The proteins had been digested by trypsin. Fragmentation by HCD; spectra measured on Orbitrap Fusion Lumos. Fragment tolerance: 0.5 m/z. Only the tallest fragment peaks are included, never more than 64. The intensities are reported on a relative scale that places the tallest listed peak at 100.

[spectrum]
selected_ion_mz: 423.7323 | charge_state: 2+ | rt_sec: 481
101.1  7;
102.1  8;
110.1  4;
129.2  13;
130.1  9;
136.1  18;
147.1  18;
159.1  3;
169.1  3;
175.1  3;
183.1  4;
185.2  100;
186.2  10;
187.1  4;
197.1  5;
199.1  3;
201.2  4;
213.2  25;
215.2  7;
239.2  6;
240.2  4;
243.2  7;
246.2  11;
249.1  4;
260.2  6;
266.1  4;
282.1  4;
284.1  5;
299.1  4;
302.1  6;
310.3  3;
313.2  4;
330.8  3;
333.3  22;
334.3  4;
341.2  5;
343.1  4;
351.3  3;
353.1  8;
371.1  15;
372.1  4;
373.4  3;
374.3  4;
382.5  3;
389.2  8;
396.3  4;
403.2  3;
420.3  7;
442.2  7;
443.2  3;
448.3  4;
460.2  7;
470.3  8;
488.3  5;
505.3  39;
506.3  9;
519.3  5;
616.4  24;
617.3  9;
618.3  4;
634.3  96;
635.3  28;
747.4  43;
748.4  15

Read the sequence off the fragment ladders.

The neutral mass is 845.450 Da for the 2+ precursor at m/z 423.7323.

y ions: C-terminus first, starting mass water plus a proton (19.018):
y1 147.1: +128.1 = K/Q
y2 246.2: +99.1 = V
y3 333.3: +87.1 = S
y4 448.3: +115.0 = D
y5 505.3: +57.0 = G
y6 634.3: +129.0 = E
y7 747.4: +113.1 = L/I
From the last y ion to the intact peptide (MH+): 99.1 = V

Match: VLEGDSVK, calculated mass 845.449 Da. These steps cannot tell L from I or K from Q.

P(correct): 0.99
Fragment assignments:
185.2 a2
634.3 y6
747.4 y7
505.3 y5
635.3 y6 isotope
213.2 b2
616.4 y6-18
333.3 y3
147.1 y1
748.4 y7 isotope
129.2 y1-18
246.2 y2
506.3 y5 isotope
488.3 y5-17
448.3 y4